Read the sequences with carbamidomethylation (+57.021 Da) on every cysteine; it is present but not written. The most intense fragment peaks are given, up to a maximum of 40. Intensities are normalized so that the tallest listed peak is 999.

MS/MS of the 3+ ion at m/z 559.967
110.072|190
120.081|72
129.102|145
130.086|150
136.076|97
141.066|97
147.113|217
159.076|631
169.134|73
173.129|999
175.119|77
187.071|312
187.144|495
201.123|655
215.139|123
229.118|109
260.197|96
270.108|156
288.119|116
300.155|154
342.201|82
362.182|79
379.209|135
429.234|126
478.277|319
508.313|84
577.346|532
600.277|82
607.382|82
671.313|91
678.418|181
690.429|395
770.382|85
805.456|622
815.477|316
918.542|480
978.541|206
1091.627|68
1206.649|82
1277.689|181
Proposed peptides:
1. DATIADIYHAVFTLK, 0.99
Mods: none
Elemental formula: C78H120N18O23
Calculated mass: 1676.8774 Da
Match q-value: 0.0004
Order not shown by the fragments: D1-A2, F12-T13
Fragment annotation:
159.076	a2+
815.477	y7+
187.071	b2+
147.113	y1+
978.541	y8+
110.072	immonium H
678.418	y6+
1277.689	y11+
270.108	b3-H2O+
300.155	internal-IAD
130.086	y1-NH3+
129.102	y1-H2O+
288.119	b3+
136.076	immonium Y
260.197	y2+
508.313	y4+
1206.649	y10+
607.382	y5+
120.081	immonium F
1091.627	y9+

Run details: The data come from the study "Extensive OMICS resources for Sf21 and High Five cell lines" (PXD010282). The study's record names Spodoptera frugiperda and Trichoplusia ni. Sample conditions: strain: Sf21; material: cells; extract: tryptic peptides, high pH reversed-phase prefractionated; method: MaxQuant Andromeda peak list, HCD FTMS. Proteolysis: trypsin. The peak lists were processed by MaxQuant, which moves fragments of known charge to their 1+ m/z.